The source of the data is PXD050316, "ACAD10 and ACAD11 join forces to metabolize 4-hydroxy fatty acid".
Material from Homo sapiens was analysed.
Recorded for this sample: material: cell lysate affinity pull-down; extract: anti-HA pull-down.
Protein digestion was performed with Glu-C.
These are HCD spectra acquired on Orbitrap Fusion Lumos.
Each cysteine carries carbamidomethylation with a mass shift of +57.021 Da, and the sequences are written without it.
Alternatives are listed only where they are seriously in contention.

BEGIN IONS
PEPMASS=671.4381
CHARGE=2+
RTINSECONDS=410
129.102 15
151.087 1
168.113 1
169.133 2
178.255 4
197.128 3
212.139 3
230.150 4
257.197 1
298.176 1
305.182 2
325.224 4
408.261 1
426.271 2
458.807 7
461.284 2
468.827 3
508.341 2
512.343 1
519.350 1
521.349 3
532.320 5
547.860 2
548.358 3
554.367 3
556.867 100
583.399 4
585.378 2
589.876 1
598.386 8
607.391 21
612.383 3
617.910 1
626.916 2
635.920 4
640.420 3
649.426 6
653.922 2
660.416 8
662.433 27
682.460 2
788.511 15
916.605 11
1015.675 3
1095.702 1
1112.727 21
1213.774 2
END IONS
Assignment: KTPVKKKARKSA, 99%
Modified residues: none
Chemical formula: C59H112N20O15
Share of listed intensity explained: 85%
Bonds covered: 11 of 11
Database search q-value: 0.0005
Organism: Homo sapiens
Observed mass: 1340.862 Da
Cleavage: one end was not made by the enzyme
Order taken from the database: none
Explained peaks: 305.182 [y3], 461.284 [y4], 532.320 [y5], 660.416 [y6], 788.511 [y7], 916.605 [y8], 458.807 [y8^2], 1015.675 [y9], 508.341 [y9^2], 1112.727 [y10], 556.867 [y10^2], 1213.774 [y11], 607.391 [y11^2], 230.150 [b2], 426.271 [b4], 554.367 [b5], 682.460 [b6], 519.350 [b9^2], 583.399 [b10^2], 626.916 [b11^2], 1095.702 [y10-17], 547.860 [y10-18^2], 548.358 [y10-17^2], 598.386 [y11-18^2], 212.139 [b2-18], 408.261 [b4-18], 617.910 [b11-18^2], 662.433 [p-18^2], 169.133 [internal-PV-28], 197.128 [internal-PV], 257.197 [internal-KK], 298.176 [internal-TPV], 325.224 [internal-PVK]